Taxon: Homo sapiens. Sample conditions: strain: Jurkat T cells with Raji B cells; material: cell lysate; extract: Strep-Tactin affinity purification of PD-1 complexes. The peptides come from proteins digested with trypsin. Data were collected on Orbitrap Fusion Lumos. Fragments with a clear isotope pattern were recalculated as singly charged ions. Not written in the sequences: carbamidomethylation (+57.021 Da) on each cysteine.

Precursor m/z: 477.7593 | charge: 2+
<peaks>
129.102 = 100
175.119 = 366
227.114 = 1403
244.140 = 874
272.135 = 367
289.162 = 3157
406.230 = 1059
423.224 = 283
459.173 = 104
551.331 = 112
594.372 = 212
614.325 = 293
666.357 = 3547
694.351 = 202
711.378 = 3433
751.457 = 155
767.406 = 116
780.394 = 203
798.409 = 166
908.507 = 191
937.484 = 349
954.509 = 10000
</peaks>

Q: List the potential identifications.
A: SRPPLDNR (very high, 99%)

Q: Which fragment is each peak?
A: y1 = 175.119, y2 = 289.162, y5 = 614.325, y6 = 711.378, b2 = 244.140, b5 = 551.331, b6 = 666.357, b7 = 780.394, y2-NH3 = 272.135, y6-NH3 = 694.351, b2-NH3 = 227.114, precursor = 954.509, internal PPLD = 423.224

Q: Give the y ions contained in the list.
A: y1, y2, y5 and y6.

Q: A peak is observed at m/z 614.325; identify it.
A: The peak at m/z 614.325 is the ion y5, which here means the last 5 residues (PLDNR), charge 1+.

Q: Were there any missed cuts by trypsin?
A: Missed sites: 0.